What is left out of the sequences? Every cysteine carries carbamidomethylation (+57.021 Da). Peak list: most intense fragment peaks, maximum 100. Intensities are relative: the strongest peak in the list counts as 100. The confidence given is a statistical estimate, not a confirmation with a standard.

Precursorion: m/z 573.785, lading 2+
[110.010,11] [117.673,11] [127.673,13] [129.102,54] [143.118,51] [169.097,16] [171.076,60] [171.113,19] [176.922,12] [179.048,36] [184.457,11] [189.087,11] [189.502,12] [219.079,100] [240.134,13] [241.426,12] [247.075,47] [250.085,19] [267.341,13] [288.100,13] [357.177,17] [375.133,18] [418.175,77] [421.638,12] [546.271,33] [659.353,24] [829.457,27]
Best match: DMAGLLKPAAC 99%
Mods: only the fixed ones
Formula: C48H83N13O15S2
Bonds covered: 8 of 10
Precursor neutral mass: 1145.555 Da
Marked peaks:
- 143.118: GL-CO internal
- 169.097: PA internal
- 171.113: GL internal
- 179.048: y1
- 219.079: a2
- 240.134: PAA internal
- 247.075: b2
- 250.085: y2
- 375.133: b4
- 418.175: y4
- 546.271: y5
- 659.353: y6
- 829.457: y8

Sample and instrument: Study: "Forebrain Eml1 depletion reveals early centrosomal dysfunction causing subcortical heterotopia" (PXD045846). The biological source of the sample is Mus musculus. Proteins were subjected to digestion with trypsin. MS/MS on Q Exactive, fragmentation by HCD.